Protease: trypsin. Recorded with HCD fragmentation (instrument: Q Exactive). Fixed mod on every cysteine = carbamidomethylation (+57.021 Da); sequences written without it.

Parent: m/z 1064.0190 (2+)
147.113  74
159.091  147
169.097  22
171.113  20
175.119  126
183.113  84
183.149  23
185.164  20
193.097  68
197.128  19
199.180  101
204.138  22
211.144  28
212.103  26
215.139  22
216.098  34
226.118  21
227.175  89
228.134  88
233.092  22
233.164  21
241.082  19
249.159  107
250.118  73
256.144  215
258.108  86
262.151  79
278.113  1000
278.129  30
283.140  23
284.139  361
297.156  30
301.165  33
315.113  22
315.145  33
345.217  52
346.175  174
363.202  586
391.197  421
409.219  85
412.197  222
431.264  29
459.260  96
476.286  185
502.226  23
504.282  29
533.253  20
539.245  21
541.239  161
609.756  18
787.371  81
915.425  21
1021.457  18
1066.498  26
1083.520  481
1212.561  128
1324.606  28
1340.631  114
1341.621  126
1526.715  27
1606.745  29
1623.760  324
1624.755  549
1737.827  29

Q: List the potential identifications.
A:
* GGYILPWQEPAQNTYFSR (confidence 0.99)

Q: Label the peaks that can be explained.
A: 159.091 immonium W, 169.097 internal PA, 175.119 y1, 183.149 internal LP-CO, 199.180 internal IL-CO, 211.144 internal LP, 216.098 internal NT, 227.175 internal IL, 250.118 a3, 256.144 internal PW-CO, 258.108 internal QE, 262.151 y2, 278.113 b3, 284.139 internal PW, 297.156 internal PAQ, 315.145 internal WQ, 363.202 a4, 391.197 b4, 409.219 y3, 412.197 internal PWQ, 476.286 a5, 504.282 b5, 533.253 y9-H2O(2+), 541.239 internal PWQE, 787.371 y6, 915.425 y7, 1066.498 y9-NH3, 1083.520 y9, 1212.561 y10, 1340.631 y11, 1623.760 y13, 1624.755 y13+i

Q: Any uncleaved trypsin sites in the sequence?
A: None.

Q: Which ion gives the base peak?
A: The peak at m/z 278.113 is b3: the first 3 residues (GGY), charge 1+.

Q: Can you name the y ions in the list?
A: y1, y2, y3, y6, y7, y9, y10, y11 and y13.

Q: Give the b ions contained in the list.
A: b3, b4 and b5.